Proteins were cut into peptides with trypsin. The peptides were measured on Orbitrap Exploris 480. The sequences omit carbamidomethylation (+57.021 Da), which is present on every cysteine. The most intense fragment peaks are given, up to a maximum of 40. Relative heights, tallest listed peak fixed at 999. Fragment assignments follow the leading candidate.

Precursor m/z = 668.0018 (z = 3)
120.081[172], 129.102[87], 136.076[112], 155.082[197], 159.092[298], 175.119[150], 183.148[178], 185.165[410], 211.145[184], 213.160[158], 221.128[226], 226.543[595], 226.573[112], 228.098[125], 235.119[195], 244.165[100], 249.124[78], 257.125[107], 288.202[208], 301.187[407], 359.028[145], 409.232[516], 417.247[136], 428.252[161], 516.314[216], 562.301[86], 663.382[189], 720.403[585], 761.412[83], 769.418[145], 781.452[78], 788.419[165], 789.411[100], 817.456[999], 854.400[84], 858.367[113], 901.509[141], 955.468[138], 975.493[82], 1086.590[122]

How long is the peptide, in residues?
Residues: 17.

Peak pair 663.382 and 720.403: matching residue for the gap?
A gap of 57.021 fits glycine (G), residue mass 57.021.

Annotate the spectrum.
175.119 is y1, 288.202 is y2, 417.247 is y3, 516.314 is y4, 663.382 is y5, 720.403 is y6, 817.456 is y7, 409.232 is y7++, 213.160 is b2, 562.301 is b5, 854.400 is b7, 185.165 is a2, 155.082 is int(PG), 235.119 is int(PH), 120.081 is imm. F, 136.076 is imm. Y

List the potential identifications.
VLDPHYETTEPGFVELR (99%)

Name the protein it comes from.
V-type proton ATPase catalytic subunit A (FOMPIDRAFT_148267, S8FXR3, Fomitopsis schrenkii), residues 466 to 482.